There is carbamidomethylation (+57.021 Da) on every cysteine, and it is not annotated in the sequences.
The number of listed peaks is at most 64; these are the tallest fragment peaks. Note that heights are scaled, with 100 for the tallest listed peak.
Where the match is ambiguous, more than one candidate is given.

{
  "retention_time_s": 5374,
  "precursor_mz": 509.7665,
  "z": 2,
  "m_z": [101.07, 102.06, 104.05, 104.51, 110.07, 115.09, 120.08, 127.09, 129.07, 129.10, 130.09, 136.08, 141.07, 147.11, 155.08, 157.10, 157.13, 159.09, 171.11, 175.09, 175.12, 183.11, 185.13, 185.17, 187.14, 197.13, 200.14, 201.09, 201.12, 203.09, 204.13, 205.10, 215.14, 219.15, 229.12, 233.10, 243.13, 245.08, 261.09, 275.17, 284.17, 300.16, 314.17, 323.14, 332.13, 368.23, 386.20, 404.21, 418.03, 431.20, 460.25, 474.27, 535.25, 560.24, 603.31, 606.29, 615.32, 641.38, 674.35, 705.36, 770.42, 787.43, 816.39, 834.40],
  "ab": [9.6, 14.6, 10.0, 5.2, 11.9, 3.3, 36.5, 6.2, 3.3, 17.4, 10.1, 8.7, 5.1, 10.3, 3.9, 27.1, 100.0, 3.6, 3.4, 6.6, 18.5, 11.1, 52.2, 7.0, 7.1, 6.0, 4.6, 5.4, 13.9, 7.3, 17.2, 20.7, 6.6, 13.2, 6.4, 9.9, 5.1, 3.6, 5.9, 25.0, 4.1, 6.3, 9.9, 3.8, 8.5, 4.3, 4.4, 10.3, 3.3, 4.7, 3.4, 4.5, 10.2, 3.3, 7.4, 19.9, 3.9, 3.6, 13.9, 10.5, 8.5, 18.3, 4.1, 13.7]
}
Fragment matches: 147.11: y1 +K | 204.13: y2 +G | 275.17: y3 +A | 404.21: y4 +E | 535.25: y5 +M | 606.29: y6 +A | 705.36: y7 +V | 834.40: y8 +E | 185.13: b2 +AL | 314.17: b3 +E | 615.32: b6 +VAM | 129.10: y1-H2O | 130.09: y1-NH3 | 386.20: y4-H2O | 816.39: y8-H2O | 157.13: a2 | 101.07: AG-CO internal | 129.07: AG internal | 171.11: VA internal | 175.09: AM-CO internal | 201.09: EA internal | 201.12: EV-CO internal | 203.09: AM internal | 215.14: LE-CO internal | 229.12: EV internal | 233.10: ME-CO internal | 243.13: LE internal | 261.09: ME internal | 300.16: EVA internal | 332.13: AME internal | 102.06: immonium E | 104.05: immonium M
Peptide: ALEVAMEAGK
Probability: 99%
Runners-up: none close
Formula: C43H75N11O15S
Error: +1.9 ppm
Intensity explained: 61%
Bonds covered: 8 of 9
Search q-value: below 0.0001
Protein match: Lon protease (lon_2, A0ABR4R9Y2)
Residues: 42-51
Protein's organism: Bordetella bronchiseptica
Precursor neutral mass: 1017.518 Da

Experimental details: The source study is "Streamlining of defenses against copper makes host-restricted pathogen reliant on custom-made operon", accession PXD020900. organism=Bordetella bronchiseptica. Sample conditions: material: cells; medium: Stainer-Scholte medium. Cleavage enzyme: trypsin. The instrument used was Q Exactive.